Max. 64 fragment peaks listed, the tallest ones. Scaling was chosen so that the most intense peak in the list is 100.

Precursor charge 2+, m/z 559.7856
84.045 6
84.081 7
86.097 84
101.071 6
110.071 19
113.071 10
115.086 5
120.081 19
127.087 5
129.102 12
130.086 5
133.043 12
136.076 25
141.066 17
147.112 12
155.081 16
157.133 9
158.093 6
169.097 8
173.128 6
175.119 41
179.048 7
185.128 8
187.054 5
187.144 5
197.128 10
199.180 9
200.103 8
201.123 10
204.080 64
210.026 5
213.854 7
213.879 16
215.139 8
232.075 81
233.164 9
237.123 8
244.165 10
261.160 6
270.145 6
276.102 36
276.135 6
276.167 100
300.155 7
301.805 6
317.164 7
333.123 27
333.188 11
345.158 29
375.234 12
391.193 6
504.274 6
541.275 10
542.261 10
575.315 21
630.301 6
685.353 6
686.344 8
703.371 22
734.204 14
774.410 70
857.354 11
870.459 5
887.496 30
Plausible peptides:
1. C[Carbamidomethyl]AIAQAESLR (confidence 0.99)
Modifications: carbamidomethylation on C1
Monoisotopic mass: 1117.5550 Da
Intensity explained: 51%
Backbone bonds with an ion: 7 of 9
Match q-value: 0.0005
Termini: one end was not made by the enzyme
Ions assigned:
* 84.05 = E-H2O immonium
* 86.10 = L/I immonium
* 101.07 = Q immonium
* 133.04 = a1
* 157.13 = AI-CO internal
* 158.09 = y1-NH3
* 173.13 = SL-CO internal
* 175.12 = y1
* 185.13 = AI internal
* 200.10 = AQ internal
* 201.12 = SL internal
* 204.08 = a2
* 232.08 = b2
* 317.16 = a3
* 345.16 = b3
* 375.23 = y3
* 504.27 = y4
* 575.32 = y5
* 686.34 = y6-NH3
* 703.37 = y6
* 774.41 = y7
* 870.46 = y8-NH3
* 887.50 = y8

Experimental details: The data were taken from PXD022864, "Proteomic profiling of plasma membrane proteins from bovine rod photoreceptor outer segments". Species listed for the study: Bos taurus and Mus musculus. Experimental condition: material: retina serial section; section number: 4. The digestion used trypsin. Spectra from Q Exactive HF, fragmentation method HCD.